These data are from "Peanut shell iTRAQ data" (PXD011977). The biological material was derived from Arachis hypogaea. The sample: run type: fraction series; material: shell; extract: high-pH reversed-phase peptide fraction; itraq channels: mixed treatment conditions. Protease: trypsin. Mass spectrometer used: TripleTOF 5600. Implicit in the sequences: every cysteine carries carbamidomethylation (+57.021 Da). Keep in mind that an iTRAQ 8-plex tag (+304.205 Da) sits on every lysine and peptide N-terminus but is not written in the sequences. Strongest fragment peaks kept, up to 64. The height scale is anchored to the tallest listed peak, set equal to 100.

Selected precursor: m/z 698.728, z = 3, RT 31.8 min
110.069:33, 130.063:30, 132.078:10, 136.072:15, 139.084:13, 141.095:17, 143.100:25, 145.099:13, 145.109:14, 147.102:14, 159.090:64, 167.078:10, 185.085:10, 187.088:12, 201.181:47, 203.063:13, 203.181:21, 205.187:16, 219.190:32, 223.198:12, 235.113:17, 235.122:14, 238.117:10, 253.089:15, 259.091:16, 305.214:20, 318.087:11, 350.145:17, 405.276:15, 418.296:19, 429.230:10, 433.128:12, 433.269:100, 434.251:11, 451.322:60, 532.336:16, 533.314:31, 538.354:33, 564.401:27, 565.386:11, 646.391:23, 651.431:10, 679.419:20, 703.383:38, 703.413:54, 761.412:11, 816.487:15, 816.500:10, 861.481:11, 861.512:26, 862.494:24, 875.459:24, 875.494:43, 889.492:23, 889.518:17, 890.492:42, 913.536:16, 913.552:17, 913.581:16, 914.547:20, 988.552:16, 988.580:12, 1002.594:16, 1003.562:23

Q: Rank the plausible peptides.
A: LDIDNIPSAAEISK
Estimated confidence: 99%
Close rivals: none in contention

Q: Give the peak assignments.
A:
y1	451.322
b5	875.494
y2	538.354
b2	533.314
tag ion	305.214
b1	418.296
b6	988.552
y3	651.431